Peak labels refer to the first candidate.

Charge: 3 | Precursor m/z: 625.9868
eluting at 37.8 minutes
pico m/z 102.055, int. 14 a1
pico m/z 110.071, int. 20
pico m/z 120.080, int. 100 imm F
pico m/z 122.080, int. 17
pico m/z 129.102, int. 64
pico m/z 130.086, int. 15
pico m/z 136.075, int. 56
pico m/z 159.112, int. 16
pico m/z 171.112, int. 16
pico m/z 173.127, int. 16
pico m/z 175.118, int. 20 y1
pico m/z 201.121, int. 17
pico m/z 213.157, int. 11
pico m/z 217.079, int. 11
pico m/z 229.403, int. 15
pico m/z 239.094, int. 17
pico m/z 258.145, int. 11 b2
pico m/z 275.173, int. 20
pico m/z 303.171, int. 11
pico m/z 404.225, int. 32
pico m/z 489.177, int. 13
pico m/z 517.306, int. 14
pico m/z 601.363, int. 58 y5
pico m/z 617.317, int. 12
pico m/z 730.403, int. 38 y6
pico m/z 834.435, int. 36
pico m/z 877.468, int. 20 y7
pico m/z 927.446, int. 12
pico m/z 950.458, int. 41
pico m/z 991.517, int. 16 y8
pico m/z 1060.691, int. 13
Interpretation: EKDGNIDINFEDVVLR
Conf.: 90%
Chemical formula: C81H130N22O29 | Precursor mass error: +0.6 ppm | Explained intensity: 36% | Protein: NAD(P) transhydrogenase subunit alpha (VC_A0563, Q9KM26) | Location: 341-356 | Observed mass: 1874.939 Da | Order not shown by the fragments: E1-K2, D3-I8, D12-L15

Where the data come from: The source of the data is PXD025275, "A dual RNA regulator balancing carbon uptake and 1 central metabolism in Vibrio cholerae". Organism(s): Vibrio cholerae O1 biovar El Tor str. N16961. The sample: material: cell lysate immunoprecipitate; genotype: wild type with empty vector control; treatment: anti-FLAG pull-down; medium: LB; time: mid-log phase. Digestion protease: trypsin. Acquisition: HCD on Q Exactive Plus.